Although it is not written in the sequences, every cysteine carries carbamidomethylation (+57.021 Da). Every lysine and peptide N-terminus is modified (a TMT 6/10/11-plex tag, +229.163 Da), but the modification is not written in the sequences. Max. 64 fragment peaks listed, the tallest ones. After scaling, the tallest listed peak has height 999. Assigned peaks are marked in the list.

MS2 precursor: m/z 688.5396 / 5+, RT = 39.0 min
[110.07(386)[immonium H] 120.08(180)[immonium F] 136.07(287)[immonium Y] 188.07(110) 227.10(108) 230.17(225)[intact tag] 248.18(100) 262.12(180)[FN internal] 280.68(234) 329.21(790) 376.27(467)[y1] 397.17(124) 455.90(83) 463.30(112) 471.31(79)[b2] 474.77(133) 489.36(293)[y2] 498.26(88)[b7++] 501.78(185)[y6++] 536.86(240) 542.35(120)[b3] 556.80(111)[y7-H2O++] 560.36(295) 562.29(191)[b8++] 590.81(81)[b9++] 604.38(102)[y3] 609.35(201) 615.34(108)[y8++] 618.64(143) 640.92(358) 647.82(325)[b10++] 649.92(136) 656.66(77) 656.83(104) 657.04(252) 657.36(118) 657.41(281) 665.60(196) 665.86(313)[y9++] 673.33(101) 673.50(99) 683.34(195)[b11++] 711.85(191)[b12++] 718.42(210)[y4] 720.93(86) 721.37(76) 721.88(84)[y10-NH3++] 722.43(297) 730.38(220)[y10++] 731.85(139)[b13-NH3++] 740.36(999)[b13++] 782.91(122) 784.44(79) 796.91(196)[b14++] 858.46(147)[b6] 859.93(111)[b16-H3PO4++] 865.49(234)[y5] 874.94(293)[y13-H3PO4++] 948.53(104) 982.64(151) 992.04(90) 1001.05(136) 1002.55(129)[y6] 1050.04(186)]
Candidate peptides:
#1 QLAMGQHQGNAGGLGS[+79.9663]YETVQHFNDIK, probable, 90%
Molecular formula: C140[13C]8H231N40[15N]2O48PS; Monoisotopic mass: 3437.6593 Da; Error: +0.7 ppm; Bond coverage: 20 of 26; Protein match: Protein ERGIC-53 precursor (lman1, A0AB13A3S9); Order not fixed by the main ion series: Q1-L2, M4-Q6, G15-Y17, V20-Q21

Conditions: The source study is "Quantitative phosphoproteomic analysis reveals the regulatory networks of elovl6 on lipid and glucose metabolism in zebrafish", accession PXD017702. The origin of the sample is Danio rerio. Sample conditions: material: liver; extract: IMAC phosphopeptide enrichment; tmt mix: wild type and elovl6 knockout livers. Proteins were subjected to digestion with trypsin. MS2 spectra: HCD, acquired on Q Exactive Plus.